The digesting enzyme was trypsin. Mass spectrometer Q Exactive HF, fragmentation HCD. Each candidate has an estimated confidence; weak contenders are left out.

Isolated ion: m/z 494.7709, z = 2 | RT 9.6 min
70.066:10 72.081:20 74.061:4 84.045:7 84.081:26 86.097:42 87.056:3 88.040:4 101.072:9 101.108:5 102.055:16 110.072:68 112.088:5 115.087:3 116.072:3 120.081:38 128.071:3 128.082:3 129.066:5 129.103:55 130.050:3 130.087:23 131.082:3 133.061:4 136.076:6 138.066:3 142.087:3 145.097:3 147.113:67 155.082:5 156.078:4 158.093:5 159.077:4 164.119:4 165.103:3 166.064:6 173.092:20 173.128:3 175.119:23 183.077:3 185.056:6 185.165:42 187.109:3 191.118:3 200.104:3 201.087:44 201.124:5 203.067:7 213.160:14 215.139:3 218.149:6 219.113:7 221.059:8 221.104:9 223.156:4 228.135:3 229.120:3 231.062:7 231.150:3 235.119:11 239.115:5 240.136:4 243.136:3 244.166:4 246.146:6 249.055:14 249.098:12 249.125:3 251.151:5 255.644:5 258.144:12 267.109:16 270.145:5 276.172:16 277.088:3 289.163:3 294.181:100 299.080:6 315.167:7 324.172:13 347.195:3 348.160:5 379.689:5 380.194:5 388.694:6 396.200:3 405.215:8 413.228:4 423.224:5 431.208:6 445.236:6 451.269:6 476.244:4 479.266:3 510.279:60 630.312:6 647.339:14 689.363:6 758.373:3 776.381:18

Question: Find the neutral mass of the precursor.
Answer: 987.527 Da = 2 × (m/z − 1.00728).

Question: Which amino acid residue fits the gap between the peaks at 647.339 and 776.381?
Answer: The observed gap, 129.042, agrees with the residue mass of glutamate (E), 129.043.

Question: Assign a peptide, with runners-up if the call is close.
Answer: VIEHPHTR [confident]

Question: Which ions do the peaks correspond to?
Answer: [(70.066, "P immonium"), (72.081, "V immonium"), (74.061, "T immonium"), (84.045, "E-H2O immonium"), (86.097, "L/I immonium"), (102.055, "E immonium"), (110.072, "H immonium"), (112.088, "R-NH3 immonium"), (158.093, "y1-NH3"), (175.119, "y1"), (185.165, "a2"), (213.160, "b2"), (240.136, "b4 2+"), (255.644, "y4 2+"), (315.167, "y5-H2O 2+"), (324.172, "y5 2+"), (379.689, "y6-H2O 2+"), (380.194, "internal IEH"), (388.694, "y6 2+"), (396.200, "y3-NH3"), (413.228, "y3"), (445.236, "y7 2+"), (451.269, "a4"), (479.266, "b4"), (510.279, "y4"), (630.312, "y5-NH3"), (647.339, "y5"), (758.373, "y6-H2O"), (776.381, "y6")]

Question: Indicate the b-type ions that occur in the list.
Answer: b2 and b4.

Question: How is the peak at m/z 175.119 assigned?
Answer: You are looking at y1 at m/z 175.119, which corresponds to the last residue (R), charge 1+.